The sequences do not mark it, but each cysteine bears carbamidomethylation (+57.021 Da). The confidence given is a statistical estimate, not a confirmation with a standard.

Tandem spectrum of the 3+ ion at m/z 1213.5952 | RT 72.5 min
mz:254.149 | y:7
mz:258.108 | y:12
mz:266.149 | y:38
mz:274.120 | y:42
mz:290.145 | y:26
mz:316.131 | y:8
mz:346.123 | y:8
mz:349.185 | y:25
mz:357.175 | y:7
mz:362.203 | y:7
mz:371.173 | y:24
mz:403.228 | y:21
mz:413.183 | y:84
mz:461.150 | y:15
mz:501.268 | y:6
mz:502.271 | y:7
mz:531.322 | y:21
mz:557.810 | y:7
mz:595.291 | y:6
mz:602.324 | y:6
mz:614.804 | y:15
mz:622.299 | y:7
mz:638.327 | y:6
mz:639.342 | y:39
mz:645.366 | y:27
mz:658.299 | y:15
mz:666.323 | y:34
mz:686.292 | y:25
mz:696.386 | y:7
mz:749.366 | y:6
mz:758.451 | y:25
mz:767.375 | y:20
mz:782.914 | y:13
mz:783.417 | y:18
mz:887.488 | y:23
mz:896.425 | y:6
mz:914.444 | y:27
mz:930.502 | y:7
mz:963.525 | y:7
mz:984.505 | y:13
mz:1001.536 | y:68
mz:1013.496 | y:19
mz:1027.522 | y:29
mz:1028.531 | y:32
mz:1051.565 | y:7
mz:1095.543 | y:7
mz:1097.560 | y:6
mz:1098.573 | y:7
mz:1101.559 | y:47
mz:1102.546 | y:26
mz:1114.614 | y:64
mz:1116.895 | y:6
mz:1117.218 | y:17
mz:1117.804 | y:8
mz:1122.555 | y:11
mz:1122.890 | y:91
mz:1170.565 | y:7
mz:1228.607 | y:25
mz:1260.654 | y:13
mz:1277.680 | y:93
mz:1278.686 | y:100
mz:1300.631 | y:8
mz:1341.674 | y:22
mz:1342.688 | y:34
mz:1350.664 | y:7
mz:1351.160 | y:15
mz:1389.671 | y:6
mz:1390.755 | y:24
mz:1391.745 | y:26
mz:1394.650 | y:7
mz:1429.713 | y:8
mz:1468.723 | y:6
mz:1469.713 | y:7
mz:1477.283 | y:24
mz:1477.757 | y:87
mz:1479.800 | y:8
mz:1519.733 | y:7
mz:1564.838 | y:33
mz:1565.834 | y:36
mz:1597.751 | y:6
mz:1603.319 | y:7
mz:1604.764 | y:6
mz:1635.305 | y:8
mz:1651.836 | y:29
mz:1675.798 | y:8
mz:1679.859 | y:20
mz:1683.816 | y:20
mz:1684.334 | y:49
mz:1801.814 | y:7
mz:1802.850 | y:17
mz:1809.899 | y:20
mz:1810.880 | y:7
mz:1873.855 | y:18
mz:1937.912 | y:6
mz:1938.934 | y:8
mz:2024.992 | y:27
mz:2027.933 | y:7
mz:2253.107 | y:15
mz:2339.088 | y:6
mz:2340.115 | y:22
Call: CLPPAM[+15.9949]PGVTFLSGGISEEDSSIYLNEINKIDR
Certainty: 99%
Chemical formula: C158H252N40O54S2 | Bonds covered: 19 of 32 | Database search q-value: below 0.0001 | Species: Phaeodactylum tricornutum | Measured neutral mass: 3637.764 Da | Order not fixed by the main ion series: C1-L2, P4-M6, P7-V9, T10-L12, S13-I16, D32-R33
What each peak is: y(2) = 290.145, y(3) = 403.228, y(4) = 531.322, y(5) = 645.366, y(6) = 758.451, y(7) = 887.488, y(8) = 1001.536, y(8)²⁺ = 501.268, y(9) = 1114.614, y(9)²⁺ = 557.810, y(10) = 1277.680, y(10)²⁺ = 639.342, y(11) = 1390.755, y(13) = 1564.838, y(13)²⁺ = 782.914, y(14) = 1679.859, y(16) = 1937.912, y(17) = 2024.992, y(21) = 2339.088, y(24)²⁺ = 1350.664, y(31)³⁺ = 1122.555, b(2) = 274.120, b(3) = 371.173, b(6) = 686.292, b(12) = 1300.631, y(8)-NH3 = 984.505, y(10)-NH3 = 1260.654, y(15)-NH3²⁺ = 896.425, y(24)-H2O²⁺ = 1341.674, y(27)-NH3²⁺ = 1468.723, b(6)-CH4SO = 622.299, b(17)-H2O = 1683.816, a(6) = 658.299, int(PGV) = 254.149, int(PPA) = 266.149, int(PAM[+15.9949]) = 316.131, int(SEE) = 346.123, int(LNE) = 357.175, int(TFL) = 362.203, int(PPAM[+15.9949]) = 413.183, int(SEED) = 461.150, y(13)²⁺ 13C = 783.417, y(10) 13C = 1278.686, y(24)²⁺ 13C = 1351.160, y(13) 13C = 1565.834

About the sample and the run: The sample derives from Phaeodactylum tricornutum. Recorded for this sample: material: cells. The peptides come from proteins digested with trypsin. The experiment used Q Exactive Plus as its mass spectrometer.